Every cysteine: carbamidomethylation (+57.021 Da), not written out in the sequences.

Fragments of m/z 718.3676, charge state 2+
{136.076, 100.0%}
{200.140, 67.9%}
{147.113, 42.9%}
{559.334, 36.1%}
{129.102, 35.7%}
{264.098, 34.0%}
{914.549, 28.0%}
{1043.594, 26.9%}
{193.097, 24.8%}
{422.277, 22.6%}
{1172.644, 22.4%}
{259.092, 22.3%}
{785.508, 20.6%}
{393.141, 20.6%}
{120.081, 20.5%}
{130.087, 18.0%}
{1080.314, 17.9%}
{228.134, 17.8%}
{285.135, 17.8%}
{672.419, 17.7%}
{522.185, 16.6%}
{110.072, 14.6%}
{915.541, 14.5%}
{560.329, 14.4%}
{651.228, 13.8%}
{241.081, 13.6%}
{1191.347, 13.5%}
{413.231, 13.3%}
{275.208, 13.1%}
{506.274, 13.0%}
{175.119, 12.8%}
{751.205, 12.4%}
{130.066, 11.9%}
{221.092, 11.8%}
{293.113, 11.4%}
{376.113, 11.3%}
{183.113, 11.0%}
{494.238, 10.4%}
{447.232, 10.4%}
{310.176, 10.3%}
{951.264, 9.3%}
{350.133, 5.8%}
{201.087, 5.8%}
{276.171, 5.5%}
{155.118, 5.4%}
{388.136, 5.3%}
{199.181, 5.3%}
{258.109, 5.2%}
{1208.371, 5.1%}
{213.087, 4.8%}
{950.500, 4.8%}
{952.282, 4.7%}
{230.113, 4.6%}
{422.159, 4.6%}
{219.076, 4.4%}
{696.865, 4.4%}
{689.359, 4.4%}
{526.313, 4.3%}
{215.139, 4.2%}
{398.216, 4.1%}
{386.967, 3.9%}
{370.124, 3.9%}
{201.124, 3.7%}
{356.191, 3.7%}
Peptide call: (carb)-GYEEEIIHFKK
Estimated confidence: 0.99
Other contenders: none
Mods: carbamylation on the N-terminus; Formula: C66H98N16O20; Monoisotopic mass: 1434.7143 Da; Precursor mass error: +4.4 ppm; Intensity explained: 61%; Cleavages seen: 9 of 10; Protein: DNA repair protein RAD50 (RAD50, Q92878); Location: 1080-1090; Species: Homo sapiens; Residues the ladder does not order: G1-Y2
Ions assigned:
- imm H, 110.072
- imm F, 120.081
- y1-H2O, 129.102
- y1-NH3, 130.087
- imm Y, 136.076
- y1, 147.113
- int(EE-H2O), 241.081
- int(EE), 259.092
- b2, 264.098
- y2, 275.208
- int(FK), 276.171
- int(HF), 285.135
- int(YE), 293.113
- int(EEE-H2O), 370.124
- int(EEE), 388.136
- b3, 393.141
- int(HFK), 413.231
- int(YEE), 422.159
- y3, 422.277
- b4, 522.185
- int(IHFK), 526.313
- y4, 559.334
- b5, 651.228
- y5, 672.419
- y6, 785.508
- y7, 914.549
- y8, 1043.594
- y9, 1172.644

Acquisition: The origin of the sample is Homo sapiens. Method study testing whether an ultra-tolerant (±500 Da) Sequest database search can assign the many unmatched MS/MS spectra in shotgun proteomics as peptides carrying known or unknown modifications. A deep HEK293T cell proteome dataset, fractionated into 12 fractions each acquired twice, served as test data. Digest: trypsin. For these spectra the fragmentation method was HCD.